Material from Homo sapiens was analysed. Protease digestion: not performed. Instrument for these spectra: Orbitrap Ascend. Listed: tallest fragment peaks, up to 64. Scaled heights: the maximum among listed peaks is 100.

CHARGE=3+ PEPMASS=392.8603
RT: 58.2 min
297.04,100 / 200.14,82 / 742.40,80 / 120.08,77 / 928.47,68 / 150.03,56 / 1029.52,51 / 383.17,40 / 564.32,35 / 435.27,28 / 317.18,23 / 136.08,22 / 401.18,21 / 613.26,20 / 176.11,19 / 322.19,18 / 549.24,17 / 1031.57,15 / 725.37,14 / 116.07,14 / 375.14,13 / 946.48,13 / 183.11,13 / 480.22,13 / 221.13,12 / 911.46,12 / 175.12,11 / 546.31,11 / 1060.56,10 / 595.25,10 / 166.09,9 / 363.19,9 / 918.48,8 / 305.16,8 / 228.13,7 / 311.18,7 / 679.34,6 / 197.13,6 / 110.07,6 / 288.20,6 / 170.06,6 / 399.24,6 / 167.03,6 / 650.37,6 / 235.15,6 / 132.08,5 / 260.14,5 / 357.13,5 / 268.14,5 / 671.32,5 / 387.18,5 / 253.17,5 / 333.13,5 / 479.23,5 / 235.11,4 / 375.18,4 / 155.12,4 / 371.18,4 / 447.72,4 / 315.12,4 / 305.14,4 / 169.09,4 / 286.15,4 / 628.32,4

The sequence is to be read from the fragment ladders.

A precursor at m/z 392.8603 with charge 3+ means a neutral mass of 1175.559 Da.

y ions: C-terminus first, starting mass water plus a proton (19.018):
y1 166.09: +147.07 = F
y2 322.19: +156.10 = R
y3 435.27: +113.08 = L/I
y4 564.32: +129.05 = E
y5 679.34: +115.02 = D
The whole peptide (MH+) lies 497.23 above the last y ion, matching an unassigned stretch

The b-ion series, read from the N-terminus, with a start of 1.007 (one proton):
b2 286.15: +285.14 = maybe E + R, or V + W; order not shown
b3 401.18: +115.03 = D
b5 613.26: +212.08 = maybe D + P; order not shown

Given the precursor mass, the b ion at 401.18 and the y ion at 679.34 break bonds that are 97.05 apart: P

These steps get as far as [gap 285.14]DPDELRF, leaving the gaps open. L is written for L/I.

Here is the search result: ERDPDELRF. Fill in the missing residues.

Gap 285.14 -> ER (285.144)
Whole peptide: calculated 1175.557 Da, measured 1175.559.

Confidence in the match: 0.99
What each peak is:
120.08: F immonium
383.17: b3-H2O
564.32: y4
435.27: y3
401.18: b3
613.26: b5
322.19: y2
480.22: b4-H2O
546.31: y4-H2O
595.25: b5-H2O
166.09: y1
305.16: y2-NH3
679.34: y5
399.24: ELR internal
268.14: b2-H2O
387.18: precursor-NH3+++
286.15: b2